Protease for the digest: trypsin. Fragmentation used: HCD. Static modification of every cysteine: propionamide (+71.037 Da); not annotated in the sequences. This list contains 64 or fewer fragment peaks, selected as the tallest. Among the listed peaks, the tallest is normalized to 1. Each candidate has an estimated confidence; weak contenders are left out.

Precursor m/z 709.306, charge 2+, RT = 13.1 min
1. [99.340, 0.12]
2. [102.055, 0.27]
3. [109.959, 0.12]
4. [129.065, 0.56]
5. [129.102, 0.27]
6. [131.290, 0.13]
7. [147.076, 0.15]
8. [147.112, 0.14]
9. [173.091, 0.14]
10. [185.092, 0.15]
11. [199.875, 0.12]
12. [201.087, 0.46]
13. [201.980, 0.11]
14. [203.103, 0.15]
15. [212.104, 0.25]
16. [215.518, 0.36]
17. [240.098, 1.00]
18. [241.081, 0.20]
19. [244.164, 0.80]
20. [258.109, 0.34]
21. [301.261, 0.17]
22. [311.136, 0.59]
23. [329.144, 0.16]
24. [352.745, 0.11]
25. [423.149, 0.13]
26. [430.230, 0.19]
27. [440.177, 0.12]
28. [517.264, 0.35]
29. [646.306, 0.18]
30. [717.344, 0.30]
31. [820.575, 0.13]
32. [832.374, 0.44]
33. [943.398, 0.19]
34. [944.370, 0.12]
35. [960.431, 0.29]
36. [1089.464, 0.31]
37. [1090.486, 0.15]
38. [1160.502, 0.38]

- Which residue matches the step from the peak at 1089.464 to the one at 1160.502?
  Difference 71.038, in line with alanine (A) (residue mass 71.037).

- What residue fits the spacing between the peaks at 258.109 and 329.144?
  Subtraction gives 71.035, which matches the residue mass of alanine (A) (71.037).

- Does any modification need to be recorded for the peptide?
  None to report.

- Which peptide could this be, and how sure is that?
  EQAEQDAESGEPK (99%)

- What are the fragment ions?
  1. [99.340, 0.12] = ?
2. [102.055, 0.27] = a1
3. [109.959, 0.12] = ?
4. [129.065, 0.56] = ?
5. [129.102, 0.27] = y1-H2O
6. [131.290, 0.13] = ?
7. [147.076, 0.15] = ?
8. [147.112, 0.14] = y1
9. [173.091, 0.14] = int. AE-CO
10. [185.092, 0.15] = ?
11. [199.875, 0.12] = ?
12. [201.087, 0.46] = int. AE
13. [201.980, 0.11] = ?
14. [203.103, 0.15] = ?
15. [212.104, 0.25] = ?
16. [215.518, 0.36] = ?
17. [240.098, 1.00] = b2-H2O
18. [241.081, 0.20] = b2-NH3
19. [244.164, 0.80] = y2
20. [258.109, 0.34] = b2
21. [301.261, 0.17] = ?
22. [311.136, 0.59] = b3-H2O
23. [329.144, 0.16] = b3
24. [352.745, 0.11] = ?
25. [423.149, 0.13] = ?
26. [430.230, 0.19] = y4
27. [440.177, 0.12] = b4-H2O
28. [517.264, 0.35] = y5
29. [646.306, 0.18] = y6
30. [717.344, 0.30] = y7
31. [820.575, 0.13] = ?
32. [832.374, 0.44] = y8
33. [943.398, 0.19] = y9-NH3
34. [944.370, 0.12] = ?
35. [960.431, 0.29] = y9
36. [1089.464, 0.31] = y10
37. [1090.486, 0.15] = ?
38. [1160.502, 0.38] = y11

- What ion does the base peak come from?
  m/z 240.098 represents b2-H2O, namely the first 2 residues (EQ), charge 1+ after loss of water.